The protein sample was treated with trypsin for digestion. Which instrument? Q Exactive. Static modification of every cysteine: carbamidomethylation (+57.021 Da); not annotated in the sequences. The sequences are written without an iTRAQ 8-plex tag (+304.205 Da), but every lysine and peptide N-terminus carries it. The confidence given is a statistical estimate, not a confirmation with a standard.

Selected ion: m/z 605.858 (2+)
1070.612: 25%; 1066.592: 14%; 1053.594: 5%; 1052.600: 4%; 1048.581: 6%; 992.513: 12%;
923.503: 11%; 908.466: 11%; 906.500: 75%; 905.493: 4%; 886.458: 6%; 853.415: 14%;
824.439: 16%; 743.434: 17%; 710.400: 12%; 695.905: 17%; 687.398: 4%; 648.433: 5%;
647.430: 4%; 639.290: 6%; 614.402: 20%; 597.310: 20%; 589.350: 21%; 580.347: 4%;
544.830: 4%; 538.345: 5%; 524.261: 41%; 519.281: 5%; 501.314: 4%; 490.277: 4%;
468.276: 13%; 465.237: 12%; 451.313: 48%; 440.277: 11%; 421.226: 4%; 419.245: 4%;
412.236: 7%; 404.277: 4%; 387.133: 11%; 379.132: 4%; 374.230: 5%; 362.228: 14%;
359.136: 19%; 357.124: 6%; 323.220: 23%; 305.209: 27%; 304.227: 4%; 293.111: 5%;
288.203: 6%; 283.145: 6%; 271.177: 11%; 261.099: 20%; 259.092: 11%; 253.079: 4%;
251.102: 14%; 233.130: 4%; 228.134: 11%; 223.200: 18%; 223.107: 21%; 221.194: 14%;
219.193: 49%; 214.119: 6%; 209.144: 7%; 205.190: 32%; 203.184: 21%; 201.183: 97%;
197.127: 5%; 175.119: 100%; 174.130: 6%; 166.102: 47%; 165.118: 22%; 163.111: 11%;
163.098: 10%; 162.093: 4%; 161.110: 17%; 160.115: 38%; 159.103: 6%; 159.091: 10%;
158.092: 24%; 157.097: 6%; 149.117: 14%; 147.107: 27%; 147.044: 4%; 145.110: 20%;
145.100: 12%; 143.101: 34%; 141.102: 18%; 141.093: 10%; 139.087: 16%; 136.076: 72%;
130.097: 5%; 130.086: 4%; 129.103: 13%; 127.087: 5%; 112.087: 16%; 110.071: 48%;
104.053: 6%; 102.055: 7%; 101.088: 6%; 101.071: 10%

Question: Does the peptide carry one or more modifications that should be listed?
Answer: No, none to report.

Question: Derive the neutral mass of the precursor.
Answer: 1209.701 Da = 2 × (m/z − 1.00728).

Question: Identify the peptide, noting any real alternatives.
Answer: YEINVLR
Certainty: 99%

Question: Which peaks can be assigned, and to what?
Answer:
175.119	y1
906.500	b5-NH3
136.076	immonium Y
305.209	tag ion
158.092	y1-NH3
614.402	y5
597.310	b2
743.434	y6
824.439	b4
112.087	immonium R-NH3
468.276	b1
710.400	b3
440.277	a1
271.177	y2-NH3
923.503	b5
102.055	immonium E
288.203	y2
905.493	b5-H2O
501.314	y4

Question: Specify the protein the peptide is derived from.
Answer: Interleukin 17a/f3 (IL17a, A0A0G3Y512), residues 117 to 123.

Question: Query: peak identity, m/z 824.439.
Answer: At m/z 824.439 the ion is b4, which denotes the first 4 residues (YEIN), charge 1+.

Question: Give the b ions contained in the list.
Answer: b1, b2, b3, b4 and b5.